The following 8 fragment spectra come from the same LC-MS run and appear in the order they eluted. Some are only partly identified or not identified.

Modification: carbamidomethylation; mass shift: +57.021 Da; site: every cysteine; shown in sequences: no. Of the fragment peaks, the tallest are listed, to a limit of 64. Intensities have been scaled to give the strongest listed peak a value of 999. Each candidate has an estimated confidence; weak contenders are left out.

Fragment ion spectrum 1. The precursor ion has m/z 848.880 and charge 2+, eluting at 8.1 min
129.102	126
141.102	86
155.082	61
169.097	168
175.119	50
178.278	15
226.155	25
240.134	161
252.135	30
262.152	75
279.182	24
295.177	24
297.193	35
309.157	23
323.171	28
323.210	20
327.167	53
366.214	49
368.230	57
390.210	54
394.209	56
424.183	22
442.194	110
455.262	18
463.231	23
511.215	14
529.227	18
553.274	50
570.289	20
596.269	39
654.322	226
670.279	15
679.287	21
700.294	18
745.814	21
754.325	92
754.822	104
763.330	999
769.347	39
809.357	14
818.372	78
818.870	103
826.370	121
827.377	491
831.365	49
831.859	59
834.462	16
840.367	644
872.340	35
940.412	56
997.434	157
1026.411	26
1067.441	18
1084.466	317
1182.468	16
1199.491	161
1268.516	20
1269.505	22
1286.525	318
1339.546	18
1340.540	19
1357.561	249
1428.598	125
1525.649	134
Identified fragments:
m/z 175.119: y1+ +R
m/z 262.152: y2+ +S
m/z 390.210: y3+ +Q
m/z 553.274: y4+ +Y
m/z 654.322: y5+ +T
m/z 769.347: y6+ +D
m/z 826.370: y7+ +G
m/z 940.412: y8+ +N
m/z 997.434: y9+ +G
m/z 1084.466: y10+ +S
m/z 1199.491: y11+ +D
m/z 1286.525: y12+ +S
m/z 1357.561: y13+ +A
m/z 679.287: y13++
m/z 1428.598: y14+ +A
m/z 1525.649: y15+ +P
m/z 763.330: y15++
m/z 1067.441: y10-NH3+
m/z 1182.468: y11-NH3+
m/z 1268.516: y12-H2O+
m/z 1269.505: y12-NH3+
m/z 1339.546: y13-H2O+
m/z 1340.540: y13-NH3+
m/z 670.279: y13-H2O++
m/z 754.325: y15-H2O++
m/z 754.822: y15-NH3++
m/z 252.135: b2-NH3+
m/z 323.171: b3-NH3+
m/z 394.209: b4-NH3+
m/z 596.269: b6-NH3+
m/z 1026.411: b11-NH3+
m/z 840.367: precursor-NH3++
m/z 141.102: int(PA-CO)
m/z 169.097: int(PA)
m/z 240.134: int(PAA)
m/z 327.167: int(PAAS)
m/z 442.194: int(PAASD)
m/z 529.227: int(PAASDS)
Best candidate: (carb)-KPAASDSGNGDTYQSR - fairly confident
Modifications: carbamylation on the N-terminus
Monoisotopic mass: 1695.7449 Da

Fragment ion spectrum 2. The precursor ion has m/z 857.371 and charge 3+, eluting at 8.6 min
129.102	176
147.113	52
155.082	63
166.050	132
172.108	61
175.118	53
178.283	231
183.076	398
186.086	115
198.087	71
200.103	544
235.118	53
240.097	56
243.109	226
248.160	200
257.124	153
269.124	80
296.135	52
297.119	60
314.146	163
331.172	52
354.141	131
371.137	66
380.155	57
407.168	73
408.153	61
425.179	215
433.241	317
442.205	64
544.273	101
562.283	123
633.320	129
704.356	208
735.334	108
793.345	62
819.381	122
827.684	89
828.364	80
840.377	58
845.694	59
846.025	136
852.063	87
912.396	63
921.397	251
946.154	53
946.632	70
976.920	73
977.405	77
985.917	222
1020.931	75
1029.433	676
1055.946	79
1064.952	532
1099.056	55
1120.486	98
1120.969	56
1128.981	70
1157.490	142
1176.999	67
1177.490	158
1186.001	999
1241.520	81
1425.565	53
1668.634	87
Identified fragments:
m/z 147.113: y1+ +K
m/z 248.160: y2+ +T
m/z 433.241: y4+ +GQ
m/z 562.283: y5+ +E
m/z 633.320: y6+ +A
m/z 704.356: y7+ +A
m/z 819.381: y8+ +D
m/z 735.334: y15++
m/z 828.364: y17++ +AD
m/z 921.397: y19++ +EG
m/z 985.917: y20++ +E
m/z 1029.433: y21++ +S
m/z 1064.952: y22++ +A
m/z 1128.981: y23++ +Q
m/z 1157.490: y24++ +G
m/z 1186.001: y25++ +G
m/z 200.103: b2+ +AQ
m/z 257.124: b3+ +G
m/z 314.146: b4+ +G
m/z 442.205: b5+ +Q
m/z 129.102: y1-H2O+
m/z 544.273: y5-H2O+
m/z 912.396: y19-H2O++
m/z 976.920: y20-H2O++
m/z 977.405: y20-NH3++
m/z 1020.931: y21-NH3++
m/z 1055.946: y22-H2O++
m/z 1176.999: y25-H2O++
m/z 1177.490: y25-NH3++
m/z 1241.520: y26-NH3++
m/z 183.076: b2-NH3+
m/z 240.097: b3-NH3+
m/z 296.135: b4-H2O+
m/z 297.119: b4-NH3+
m/z 425.179: b5-NH3+
m/z 172.108: a2+
m/z 155.082: int(GP)
m/z 186.086: int(QG)
m/z 243.109: int(QGG)
m/z 269.124: int(GGPG)
Best candidate: AQGGQASEEGADRN(-nh3)GGPGEDAAEGQTK - leaning

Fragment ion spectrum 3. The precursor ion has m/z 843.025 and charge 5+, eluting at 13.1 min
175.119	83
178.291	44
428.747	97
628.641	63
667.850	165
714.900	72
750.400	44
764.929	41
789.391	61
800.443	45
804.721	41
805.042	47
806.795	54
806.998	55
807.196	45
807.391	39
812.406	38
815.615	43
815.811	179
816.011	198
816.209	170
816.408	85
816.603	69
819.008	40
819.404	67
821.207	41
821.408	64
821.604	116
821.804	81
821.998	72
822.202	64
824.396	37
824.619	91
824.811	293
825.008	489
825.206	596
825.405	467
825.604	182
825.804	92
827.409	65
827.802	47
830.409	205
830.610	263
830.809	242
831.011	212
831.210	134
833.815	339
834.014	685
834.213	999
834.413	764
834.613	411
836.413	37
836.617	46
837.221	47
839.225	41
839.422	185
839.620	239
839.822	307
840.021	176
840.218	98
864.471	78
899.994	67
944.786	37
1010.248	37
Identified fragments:
m/z 175.119: y1+ +R
m/z 428.747: y7++
m/z 628.641: y17+++
m/z 804.721: y23+++
m/z 714.900: b13++
m/z 864.471: b16++ +VAE
m/z 899.994: b17++ +A
m/z 839.225: precursor-H2O^5
m/z 839.422: precursor-NH3^5
m/z 839.620: precursor-NH3^5 13C
m/z 839.822: precursor-NH3^5 13C2
m/z 840.021: precursor-NH3^5 13C3
Best candidate: FIPRPRPAAPPPMVAEAPSGGTEPGSEGERAEDSGQRPRR selected as M+1 - tentative

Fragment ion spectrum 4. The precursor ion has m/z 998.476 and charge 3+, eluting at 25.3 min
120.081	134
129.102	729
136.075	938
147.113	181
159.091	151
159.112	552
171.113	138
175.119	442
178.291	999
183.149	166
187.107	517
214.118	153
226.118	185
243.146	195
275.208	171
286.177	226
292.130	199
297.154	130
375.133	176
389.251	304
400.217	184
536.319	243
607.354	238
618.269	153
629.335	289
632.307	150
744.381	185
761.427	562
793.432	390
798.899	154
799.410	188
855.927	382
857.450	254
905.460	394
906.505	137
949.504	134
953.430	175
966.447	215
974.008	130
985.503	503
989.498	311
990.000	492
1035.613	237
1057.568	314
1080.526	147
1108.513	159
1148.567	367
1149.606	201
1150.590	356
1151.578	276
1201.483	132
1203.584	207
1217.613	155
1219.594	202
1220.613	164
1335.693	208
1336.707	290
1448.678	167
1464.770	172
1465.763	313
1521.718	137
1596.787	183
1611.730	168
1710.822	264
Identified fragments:
m/z 175.119: y1+ +R
m/z 761.427: y7+
m/z 1057.568: y10+ +PAQ
m/z 1217.613: y11+ +C
m/z 632.307: b5+
m/z 1219.594: b10+
m/z 1596.787: y15-NH3+
m/z 798.899: y15-NH3++
m/z 120.081: imm F
Best candidate: IEQNFVLNCTCPIADCPAQPTGAFIR selected as M+1 - tentative

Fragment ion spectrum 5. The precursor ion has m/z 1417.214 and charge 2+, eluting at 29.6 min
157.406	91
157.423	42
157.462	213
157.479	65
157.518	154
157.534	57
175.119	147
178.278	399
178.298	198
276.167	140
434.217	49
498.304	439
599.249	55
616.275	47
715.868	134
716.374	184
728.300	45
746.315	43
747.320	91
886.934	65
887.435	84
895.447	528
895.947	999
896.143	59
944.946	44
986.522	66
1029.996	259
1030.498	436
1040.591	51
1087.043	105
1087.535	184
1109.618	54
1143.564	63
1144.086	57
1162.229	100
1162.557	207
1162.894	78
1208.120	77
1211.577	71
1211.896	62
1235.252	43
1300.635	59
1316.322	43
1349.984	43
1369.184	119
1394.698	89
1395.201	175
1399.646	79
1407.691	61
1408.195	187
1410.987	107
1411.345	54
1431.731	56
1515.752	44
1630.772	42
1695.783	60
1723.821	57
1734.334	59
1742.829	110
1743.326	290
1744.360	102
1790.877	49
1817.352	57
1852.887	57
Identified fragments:
m/z 175.119: y1+ +R
m/z 434.217: y3+ +VC
m/z 1723.821: y14+
m/z 498.304: b4+
m/z 1109.618: b9+
m/z 1407.691: precursor-H2O++
m/z 1408.195: precursor-NH3++
Best candidate: LIRDPWVTQPVNLASYTWEEVCR selected as M+1 - tentative

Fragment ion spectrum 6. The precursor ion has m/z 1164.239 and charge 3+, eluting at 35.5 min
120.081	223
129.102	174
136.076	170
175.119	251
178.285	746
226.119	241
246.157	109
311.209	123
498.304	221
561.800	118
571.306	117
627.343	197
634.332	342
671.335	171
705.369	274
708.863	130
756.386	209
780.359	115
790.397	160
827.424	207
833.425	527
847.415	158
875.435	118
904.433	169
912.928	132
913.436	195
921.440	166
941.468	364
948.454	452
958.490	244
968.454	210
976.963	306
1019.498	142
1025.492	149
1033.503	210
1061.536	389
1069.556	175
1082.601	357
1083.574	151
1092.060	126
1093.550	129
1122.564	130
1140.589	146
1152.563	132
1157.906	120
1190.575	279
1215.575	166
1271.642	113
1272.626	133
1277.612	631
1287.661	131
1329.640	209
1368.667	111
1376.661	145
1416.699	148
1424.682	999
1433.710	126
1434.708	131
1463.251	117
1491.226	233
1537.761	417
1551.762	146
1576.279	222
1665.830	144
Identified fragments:
m/z 175.119: y1+ +R
m/z 246.157: y2+ +A
m/z 634.332: y6+
m/z 705.369: y7+ +A
m/z 833.425: y8+ +Q
m/z 948.454: y9+ +D
m/z 1061.536: y10+ +L
m/z 1190.575: y11+ +E
m/z 1277.612: y12+ +S
m/z 1424.682: y13+ +F
m/z 1537.761: y14+ +I
m/z 1665.830: y15+ +Q
m/z 498.304: b4+
m/z 627.343: b5+ +E
m/z 756.386: b6+ +E
m/z 827.424: b7+ +A
m/z 941.468: b8+ +N
m/z 1069.556: b9+ +K
m/z 1140.589: b10+ +A
m/z 1287.661: b11+ +F
m/z 1416.699: b12+ +E
m/z 708.863: b12++
m/z 790.397: b13++ +Y
m/z 847.415: b14++ +N
m/z 912.928: b15++ +M
m/z 976.963: b16++ +Q
m/z 1033.503: b17++ +I
m/z 561.800: b10-H2O++
m/z 968.454: b16-NH3++
m/z 1157.906: precursor-H2O+++
m/z 120.081: imm F
m/z 136.076: imm Y
m/z 913.436: b15++ 13C
Best candidate: ERIVEEANKAFEYNMQIFSELDQAGSMLAR selected as M+1 - fairly confident
Modifications: none
Monoisotopic mass: 3488.6704 Da

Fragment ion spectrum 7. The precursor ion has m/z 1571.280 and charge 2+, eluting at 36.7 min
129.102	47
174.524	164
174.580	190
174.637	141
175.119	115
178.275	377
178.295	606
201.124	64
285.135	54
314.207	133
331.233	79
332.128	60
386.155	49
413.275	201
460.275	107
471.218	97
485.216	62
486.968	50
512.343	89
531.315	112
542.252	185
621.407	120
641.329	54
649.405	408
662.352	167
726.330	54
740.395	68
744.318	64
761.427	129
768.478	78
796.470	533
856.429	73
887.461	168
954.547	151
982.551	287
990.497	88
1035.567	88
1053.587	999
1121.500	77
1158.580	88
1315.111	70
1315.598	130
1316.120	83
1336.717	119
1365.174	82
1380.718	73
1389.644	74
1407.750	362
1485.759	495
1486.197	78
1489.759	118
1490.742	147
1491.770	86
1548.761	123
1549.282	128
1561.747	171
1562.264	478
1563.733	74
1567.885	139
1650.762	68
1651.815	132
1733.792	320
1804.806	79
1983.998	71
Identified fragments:
m/z 331.233: y3+ +LAK
m/z 460.275: y4+ +E
m/z 531.315: y5+ +A
m/z 662.352: y6+ +M
m/z 761.427: y7+ +V
m/z 990.497: y9+ +ND
m/z 1733.792: y15+
m/z 1315.111: y22++
m/z 201.124: b2+ +SL
m/z 314.207: b3+ +L
m/z 413.275: b4+ +V
m/z 512.343: b5+ +V
m/z 649.405: b6+ +H
m/z 796.470: b7+ +F
m/z 982.551: b8+ +W
m/z 1053.587: b9+ +A
m/z 1336.717: b11+ +PW
m/z 1407.750: b12+ +A
m/z 129.102: y1-H2O+
m/z 1035.567: b9-H2O+
m/z 621.407: a6+
m/z 768.478: a7+
m/z 1562.264: precursor-NH3++
m/z 285.135: int(HF)
m/z 332.128: int(MAE)
m/z 485.216: int(PQCV)
m/z 542.252: int(HFWA)
m/z 744.318: int(PQCVQM)
Best candidate: SLLVVHFWAPWAPQCVQMNDVMAELAK selected as M+1 - confident
Modifications: only the fixed ones
Monoisotopic mass: 3139.5446 Da

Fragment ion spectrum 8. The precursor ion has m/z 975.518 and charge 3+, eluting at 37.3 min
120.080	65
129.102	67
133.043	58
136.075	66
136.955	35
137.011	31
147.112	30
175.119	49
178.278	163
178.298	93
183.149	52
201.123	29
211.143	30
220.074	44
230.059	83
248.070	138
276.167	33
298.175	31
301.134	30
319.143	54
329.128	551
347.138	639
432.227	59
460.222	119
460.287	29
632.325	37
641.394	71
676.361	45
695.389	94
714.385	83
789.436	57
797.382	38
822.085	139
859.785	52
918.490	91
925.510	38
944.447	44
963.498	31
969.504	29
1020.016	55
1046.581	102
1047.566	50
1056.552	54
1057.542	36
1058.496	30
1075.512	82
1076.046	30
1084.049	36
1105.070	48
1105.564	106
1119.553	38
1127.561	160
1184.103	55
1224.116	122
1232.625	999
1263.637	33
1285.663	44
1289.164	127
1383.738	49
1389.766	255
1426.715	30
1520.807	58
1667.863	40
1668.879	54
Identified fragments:
m/z 147.112: y1+ +K
m/z 641.394: y6+
m/z 925.510: y8+ +FH
m/z 1056.552: y9+ +M
m/z 1383.738: y12+ +VDL
m/z 1105.070: y19++
m/z 714.385: b7+
m/z 1263.637: b12+
m/z 632.325: b12++
m/z 1426.715: b13+ +Y
m/z 129.102: y1-H2O+
m/z 120.080: imm F
m/z 136.075: imm Y
m/z 1105.564: y19++ 13C
Best candidate: KGMIGNLPPPEEYIVDLMFHPGNLLK selected as M+2 - leaning

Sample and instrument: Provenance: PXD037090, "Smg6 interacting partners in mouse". The sample under study is from Mus musculus. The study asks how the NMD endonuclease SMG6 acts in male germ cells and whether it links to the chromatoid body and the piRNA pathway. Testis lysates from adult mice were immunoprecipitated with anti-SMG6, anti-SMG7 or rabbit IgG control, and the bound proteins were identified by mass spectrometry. Recorded for this sample: material: chromatoid body from testis; genotype: control (Smg6 floxed, Ngn3-Cre negative); extract: DDX4 immunoprecipitation (chromatoid body isolation). Proteolytic enzyme: trypsin. Acquisition: HCD on LTQ Orbitrap Elite.